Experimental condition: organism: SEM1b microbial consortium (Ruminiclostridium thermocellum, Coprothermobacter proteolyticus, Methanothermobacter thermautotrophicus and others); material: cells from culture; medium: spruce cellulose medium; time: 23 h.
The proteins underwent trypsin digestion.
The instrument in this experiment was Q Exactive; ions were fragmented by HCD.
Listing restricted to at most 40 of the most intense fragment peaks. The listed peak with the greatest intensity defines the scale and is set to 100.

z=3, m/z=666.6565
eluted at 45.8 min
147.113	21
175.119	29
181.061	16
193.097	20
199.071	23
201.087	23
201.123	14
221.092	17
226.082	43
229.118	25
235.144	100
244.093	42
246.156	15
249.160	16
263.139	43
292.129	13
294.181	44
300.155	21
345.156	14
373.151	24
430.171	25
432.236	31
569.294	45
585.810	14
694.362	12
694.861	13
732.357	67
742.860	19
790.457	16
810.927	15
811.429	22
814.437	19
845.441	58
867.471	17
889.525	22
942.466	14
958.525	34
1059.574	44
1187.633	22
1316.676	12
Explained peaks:
- y(1), 175.119
- y(2), 246.156
- y(3), 432.236
- y(4), 569.294
- y(5), 732.357
- y(6), 845.441
- y(7), 958.525
- y(8), 1059.574
- y(9), 1187.633
- y(10), 1316.676
- y(11)++, 694.362
- b(2), 244.093
- y(9)-NH3++, 585.810
- b(2)-H2O, 226.082
- b(3)-H2O, 373.151
- b(4)-H2O, 430.171
- GY-CO internal, 193.097
- AQ[Deamidated] internal, 201.087
- GY internal, 221.092
- GYA internal, 292.129
- y(11)++ isotope, 694.861
Assignment: ENFGYAQ[Deamidated]QTLLYHWAR
Match confidence: 0.95
Modified residues: deamidation on Q7
Molecular formula: C93H128N24O26
Explained intensity: 56%
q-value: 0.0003
Protein's organism: Methanothermobacter thermautotrophicus